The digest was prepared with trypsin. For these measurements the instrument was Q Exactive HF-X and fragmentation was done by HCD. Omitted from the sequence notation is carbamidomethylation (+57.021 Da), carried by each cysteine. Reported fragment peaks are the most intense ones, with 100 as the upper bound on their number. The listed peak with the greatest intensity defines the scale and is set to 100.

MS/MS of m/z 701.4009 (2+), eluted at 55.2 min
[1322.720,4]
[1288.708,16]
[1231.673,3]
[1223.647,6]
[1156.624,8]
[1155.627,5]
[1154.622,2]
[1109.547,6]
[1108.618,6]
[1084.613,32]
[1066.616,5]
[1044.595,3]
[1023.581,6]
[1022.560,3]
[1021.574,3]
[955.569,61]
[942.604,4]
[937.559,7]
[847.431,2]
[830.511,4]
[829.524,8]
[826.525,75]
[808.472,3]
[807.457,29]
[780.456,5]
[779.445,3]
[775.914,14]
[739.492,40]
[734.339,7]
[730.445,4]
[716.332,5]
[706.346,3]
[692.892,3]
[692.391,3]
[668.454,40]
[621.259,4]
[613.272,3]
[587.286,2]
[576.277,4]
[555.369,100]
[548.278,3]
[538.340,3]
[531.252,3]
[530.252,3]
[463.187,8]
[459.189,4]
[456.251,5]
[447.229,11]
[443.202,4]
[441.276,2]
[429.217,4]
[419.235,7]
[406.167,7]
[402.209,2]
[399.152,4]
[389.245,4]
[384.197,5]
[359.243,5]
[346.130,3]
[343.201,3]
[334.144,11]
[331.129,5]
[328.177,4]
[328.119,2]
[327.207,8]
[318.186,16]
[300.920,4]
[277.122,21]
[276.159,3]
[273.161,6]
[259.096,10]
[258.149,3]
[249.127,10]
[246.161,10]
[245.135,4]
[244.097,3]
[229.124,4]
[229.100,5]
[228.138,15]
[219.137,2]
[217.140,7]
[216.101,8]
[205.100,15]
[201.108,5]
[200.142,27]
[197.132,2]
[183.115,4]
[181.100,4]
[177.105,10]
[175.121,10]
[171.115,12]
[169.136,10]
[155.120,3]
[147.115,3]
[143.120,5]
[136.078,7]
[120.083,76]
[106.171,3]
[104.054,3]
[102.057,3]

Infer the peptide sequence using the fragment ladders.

Given a precursor m/z of 701.4009 and a charge of 2+, the neutral mass equals 1400.787 Da.

y series from the C-terminal end, starting value H2O + H+ (19.018):
y1 175.121: +156.103 = R
y2 246.161: +71.040 = A
y3 359.243: +113.082 = L/I
y5 555.369: +196.126 = possibly P + V
y6 668.454: +113.085 = L/I
y7 739.492: +71.038 = A
y8 826.525: +87.033 = S
y9 955.569: +129.044 = E
y10 1084.613: +129.044 = E
y11 1231.673: +147.060 = F
y12 1288.708: +57.035 = G
Whole peptide (MH+) minus the last y ion: 113.09 = L/I

With a proton (1.007) as the starting point, the b ladder from the N-terminus reads:
b2 171.115: +170.108 = possibly A + V, or G + L/I
b3 318.186: +147.071 = F
b4 447.229: +129.043 = E
b5 576.277: +129.048 = E
b7 734.339: +158.062 = possibly A + S, or G + T
b8 847.431: +113.092 = L/I

That gives LGFEESAL[196.126]LAR; these steps do not settle the rest. Leu and Ile weigh the same, so both are written L.

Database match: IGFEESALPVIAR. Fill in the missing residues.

- PV: calculated 196.121, observed 196.126
The peptide's calculated mass is 1400.766 Da.

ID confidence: very high
Ions assigned: y(5) = 555.37; imm. F = 120.08; y(8) = 826.53; y(9) = 955.57; y(7) = 739.49; y(6) = 668.45; y(10) = 1084.61; internal-FE = 277.12; y(12) = 1288.71; b(3) = 318.19; internal-GF = 205.10; b(2) = 171.12; b(4) = 447.23; internal-GFE = 334.14; internal-EE = 259.10; internal-GF-CO = 177.11; internal-FE-CO = 249.13; y(1) = 175.12; internal-PV-CO = 169.14; y(2) = 246.16; internal-GFEE = 463.19; internal-FEE = 406.17; b(7) = 734.34; a(4) = 419.24; y(9)-H2O = 937.56; y(3) = 359.24; a(2) = 143.12; b(7)-H2O = 716.33; b(5) = 576.28; b(4)-H2O = 429.22; y(11) = 1231.67; imm. E = 102.06; y(5)-NH3 = 538.34; a(5) = 548.28; parent-NH3++ = 692.89; internal-EES = 346.13; parent-H2O++ = 692.39; a(7) = 706.35; b(8) = 847.43; internal-EES-H2O = 328.12; internal-PV = 197.13
Likely co-fragmented peptide: NLVEVPMVDSTIPHEVIGR/3 at m/z 702.38, with b(2) = 228.14; b(3) = 327.21; b(4) = 456.25; y(7) = 807.46; y(10) = 1108.62; y(11) = 1223.65; y(12) = 1322.72